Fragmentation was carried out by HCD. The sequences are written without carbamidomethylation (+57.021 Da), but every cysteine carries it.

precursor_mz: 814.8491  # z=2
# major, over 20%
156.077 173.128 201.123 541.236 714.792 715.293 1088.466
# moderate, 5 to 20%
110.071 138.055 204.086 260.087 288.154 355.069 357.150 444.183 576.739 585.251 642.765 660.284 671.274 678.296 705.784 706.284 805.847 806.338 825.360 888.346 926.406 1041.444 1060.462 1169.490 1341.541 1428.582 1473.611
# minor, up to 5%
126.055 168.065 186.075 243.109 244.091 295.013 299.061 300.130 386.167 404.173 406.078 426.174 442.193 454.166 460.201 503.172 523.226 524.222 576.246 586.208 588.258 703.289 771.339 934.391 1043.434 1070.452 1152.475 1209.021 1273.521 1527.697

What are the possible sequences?
SLSGDQDTFHPSGGSH (99%)

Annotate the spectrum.
541.236 y6, 715.293 y14²⁺ 13C, 173.128 a2, 714.792 y14²⁺, 156.077 y1, 201.123 b2, 1088.466 b10, 678.296 y7, 1428.582 y14, 926.406 y9, 1041.444 y10, 805.847 prec-H2O²⁺, 806.338 prec-NH3²⁺, 825.360 y8, 671.274 y13²⁺, 444.183 y5, 660.284 y7-H2O, 1060.462 a10, 706.284 y14-NH3²⁺, 576.739 y11-NH3²⁺, 357.150 y4, 585.251 y11²⁺, 705.784 y14-H2O²⁺, 642.765 y12²⁺, 1341.541 y13, 110.071 imm(H), 260.087 internal SGD, 1473.611 b15, 288.154 b3, 1169.490 y11, 243.109 y2, 442.193 b5-H2O, 576.246 y11-H2O²⁺, 386.167 internal PSGGS, 523.226 y6-H2O, 1152.475 y11-NH3, 1070.452 b10-H2O, 771.339 y15²⁺, 300.130 y3, 404.173 y8-H2O²⁺, 244.091 internal DQ, 703.289 b7, 934.391 b9-NH3, 588.258 b6, 426.174 y5-H2O, 460.201 b5

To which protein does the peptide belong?
CD44 antigen (CD44, P16070), residues 601 to 616.

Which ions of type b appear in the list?
b2, b3, b5, b6, b7, b10 and b15.